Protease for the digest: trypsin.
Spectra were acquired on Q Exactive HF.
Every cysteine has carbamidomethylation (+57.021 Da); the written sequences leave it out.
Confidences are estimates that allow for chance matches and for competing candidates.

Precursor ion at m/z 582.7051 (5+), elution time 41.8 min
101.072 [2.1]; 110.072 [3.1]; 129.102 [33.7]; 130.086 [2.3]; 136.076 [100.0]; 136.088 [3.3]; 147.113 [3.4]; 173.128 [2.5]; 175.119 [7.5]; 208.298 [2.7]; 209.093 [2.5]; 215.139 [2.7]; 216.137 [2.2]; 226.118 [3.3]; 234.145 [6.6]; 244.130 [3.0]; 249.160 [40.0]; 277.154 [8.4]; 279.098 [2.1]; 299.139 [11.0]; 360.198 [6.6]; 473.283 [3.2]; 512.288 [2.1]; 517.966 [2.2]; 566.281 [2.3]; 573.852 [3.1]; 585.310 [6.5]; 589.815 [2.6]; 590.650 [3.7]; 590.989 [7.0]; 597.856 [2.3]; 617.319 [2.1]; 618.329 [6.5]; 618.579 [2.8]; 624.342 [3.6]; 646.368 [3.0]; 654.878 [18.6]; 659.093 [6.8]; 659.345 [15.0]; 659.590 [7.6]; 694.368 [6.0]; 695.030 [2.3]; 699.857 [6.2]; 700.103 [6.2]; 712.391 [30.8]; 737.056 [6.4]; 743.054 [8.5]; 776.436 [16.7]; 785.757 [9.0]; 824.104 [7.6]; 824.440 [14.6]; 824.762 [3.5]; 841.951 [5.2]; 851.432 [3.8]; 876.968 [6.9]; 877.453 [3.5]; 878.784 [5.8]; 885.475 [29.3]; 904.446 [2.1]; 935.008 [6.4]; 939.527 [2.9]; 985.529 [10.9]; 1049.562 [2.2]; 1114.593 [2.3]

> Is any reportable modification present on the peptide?
No, nothing to report.

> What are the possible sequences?
LYYDKEQTVSMKDNVRPLQQLGQR
Probability correct: 99%
Close rivals: none close

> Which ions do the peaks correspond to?
101.072 Imm-Q, 136.076 Imm-Y, 175.119 y1, 244.130 int(DK), 249.160 a2, 277.154 b2, 279.098 int(YD), 360.198 y3, 473.283 y4, 517.966 y13(3+), 590.650 y15(3+), 590.989 y15(3+) 13C, 597.856 y10(2+), 646.368 y11-NH3(2+), 654.878 y11(2+), 712.391 y12(2+), 743.054 y19(3+), 776.436 y13(2+), 785.757 y20(3+), 824.104 y21(3+), 824.440 y21(3+) 13C, 841.951 y14(2+), 876.968 y15-NH3(2+), 885.475 y15(2+), 935.008 y16(2+), 939.527 y8, 985.529 y17(2+), 1049.562 y18(2+)